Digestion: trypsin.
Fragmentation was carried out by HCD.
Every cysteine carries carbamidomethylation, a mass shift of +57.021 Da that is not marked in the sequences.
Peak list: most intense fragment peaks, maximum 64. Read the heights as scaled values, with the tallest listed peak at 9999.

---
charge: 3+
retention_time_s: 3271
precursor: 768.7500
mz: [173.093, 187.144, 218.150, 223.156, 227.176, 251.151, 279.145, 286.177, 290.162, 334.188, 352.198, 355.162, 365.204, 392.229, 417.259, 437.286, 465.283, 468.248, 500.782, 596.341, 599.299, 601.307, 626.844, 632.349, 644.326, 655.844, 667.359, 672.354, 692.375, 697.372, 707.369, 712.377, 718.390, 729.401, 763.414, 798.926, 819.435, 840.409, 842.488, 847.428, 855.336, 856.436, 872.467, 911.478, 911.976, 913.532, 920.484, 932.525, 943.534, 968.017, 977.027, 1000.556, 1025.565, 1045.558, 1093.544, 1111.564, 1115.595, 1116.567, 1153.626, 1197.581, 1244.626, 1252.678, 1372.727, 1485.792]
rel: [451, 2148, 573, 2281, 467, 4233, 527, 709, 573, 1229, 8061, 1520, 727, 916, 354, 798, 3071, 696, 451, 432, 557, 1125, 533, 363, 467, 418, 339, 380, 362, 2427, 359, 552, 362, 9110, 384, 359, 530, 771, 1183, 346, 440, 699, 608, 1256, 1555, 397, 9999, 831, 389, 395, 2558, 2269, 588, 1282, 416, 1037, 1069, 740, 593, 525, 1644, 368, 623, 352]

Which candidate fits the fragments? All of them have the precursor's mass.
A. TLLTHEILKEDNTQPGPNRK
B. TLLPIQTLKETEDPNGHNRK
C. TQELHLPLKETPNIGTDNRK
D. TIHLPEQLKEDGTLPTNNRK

Answer: D
Matched b and y ions per candidate: 2 for A, 2 for B, 7 for C and 17 for D.

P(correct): 99%
Marked peaks: 187.144 = a2, 223.156 = internal IH-28, 251.151 = internal IH, 334.188 = b3-18, 352.198 = b3, 355.162 = internal PEQ, 365.204 = y6^2, 417.259 = y3, 437.286 = a4, 465.283 = b4, 468.248 = internal LPEQ, 500.782 = y9^2, 596.341 = internal PEQLK, 632.349 = y5, 672.354 = b12-18^2, 697.372 = y18^3, 712.377 = y6-17, 729.401 = y6, 798.926 = y14-17^2, 819.435 = b7, 842.488 = y7, 911.478 = y16-18^2, 911.976 = y16-17^2, 920.484 = y16^2, 932.525 = b8, 943.534 = y8, 968.017 = y17-18^2, 977.027 = y17^2, 1000.556 = y9, 1045.558 = y18^2, 1244.626 = y11, 1372.727 = y12